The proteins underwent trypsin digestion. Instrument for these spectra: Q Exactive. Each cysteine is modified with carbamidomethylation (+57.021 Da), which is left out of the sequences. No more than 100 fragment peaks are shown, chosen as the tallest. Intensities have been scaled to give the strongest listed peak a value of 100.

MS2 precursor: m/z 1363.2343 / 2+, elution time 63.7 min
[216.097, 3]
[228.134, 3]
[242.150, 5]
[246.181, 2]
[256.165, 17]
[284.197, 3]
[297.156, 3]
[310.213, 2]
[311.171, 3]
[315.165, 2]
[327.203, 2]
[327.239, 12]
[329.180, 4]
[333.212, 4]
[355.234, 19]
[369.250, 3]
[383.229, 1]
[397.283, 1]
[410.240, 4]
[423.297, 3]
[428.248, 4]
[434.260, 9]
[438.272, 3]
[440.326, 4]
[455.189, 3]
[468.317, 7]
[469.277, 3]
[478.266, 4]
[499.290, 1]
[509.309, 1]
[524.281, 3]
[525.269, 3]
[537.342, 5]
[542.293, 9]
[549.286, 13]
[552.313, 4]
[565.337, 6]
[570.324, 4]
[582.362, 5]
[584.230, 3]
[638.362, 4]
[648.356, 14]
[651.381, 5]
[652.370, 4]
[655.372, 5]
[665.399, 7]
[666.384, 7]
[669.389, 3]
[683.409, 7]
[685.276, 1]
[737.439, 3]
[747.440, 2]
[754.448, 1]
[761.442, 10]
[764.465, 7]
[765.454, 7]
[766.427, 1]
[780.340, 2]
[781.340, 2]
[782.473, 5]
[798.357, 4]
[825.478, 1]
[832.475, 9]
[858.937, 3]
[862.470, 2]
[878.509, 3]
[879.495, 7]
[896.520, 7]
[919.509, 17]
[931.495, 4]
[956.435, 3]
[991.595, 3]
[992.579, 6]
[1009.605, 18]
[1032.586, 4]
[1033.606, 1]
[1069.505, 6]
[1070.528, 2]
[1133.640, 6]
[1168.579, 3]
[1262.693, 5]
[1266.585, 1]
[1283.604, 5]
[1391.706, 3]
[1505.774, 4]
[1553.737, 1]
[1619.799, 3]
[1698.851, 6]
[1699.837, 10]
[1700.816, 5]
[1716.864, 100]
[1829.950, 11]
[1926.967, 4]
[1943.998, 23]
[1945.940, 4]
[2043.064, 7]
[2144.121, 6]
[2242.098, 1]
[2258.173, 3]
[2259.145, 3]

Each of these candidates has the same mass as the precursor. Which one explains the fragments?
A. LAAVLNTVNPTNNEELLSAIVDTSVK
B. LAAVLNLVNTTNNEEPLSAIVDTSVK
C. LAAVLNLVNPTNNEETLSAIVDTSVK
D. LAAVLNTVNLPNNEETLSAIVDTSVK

Answer: D

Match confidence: very strong
Annotation:
m/z 216.10: int. NT
m/z 228.13: int. LN
m/z 242.15: int. AAV
m/z 246.18: y2
m/z 256.17: b3
m/z 284.20: int. AVL
m/z 297.16: int. NTV-H2O
m/z 311.17: int. LNT-H2O
m/z 315.17: int. NTV
m/z 327.20: int. VLN
m/z 327.24: a4
m/z 329.18: int. LNT
m/z 333.21: y3
m/z 355.23: b4
m/z 428.25: int. VLNT
m/z 434.26: y4
m/z 440.33: a5
m/z 455.19: int. PNNE
m/z 468.32: b5
m/z 549.29: y5
m/z 565.34: b6-NH3
m/z 582.36: b6
m/z 584.23: int. PNNEE
m/z 648.36: y6
m/z 665.40: b7-H2O
m/z 666.38: b7-NH3
m/z 683.41: b7
m/z 685.28: int. PNNEET
m/z 761.44: y7
m/z 764.47: b8-H2O
m/z 765.45: b8-NH3
m/z 782.47: b8
m/z 832.48: y8
m/z 858.94: y16++
m/z 878.51: b9-H2O
m/z 879.50: b9-NH3
m/z 896.52: b9
m/z 919.51: y9
m/z 991.60: b10-H2O
m/z 992.58: b10-NH3
m/z 1009.61: b10
m/z 1032.59: y10
m/z 1133.64: y11
m/z 1262.69: y12
m/z 1505.77: y14
m/z 1619.80: y15
m/z 1698.85: y16-H2O
m/z 1699.84: y16-NH3
m/z 1716.86: y16
m/z 1829.95: y17
m/z 1926.97: y18-NH3
m/z 1944.00: y18
m/z 2043.06: y19
m/z 2144.12: y20
m/z 2258.17: y21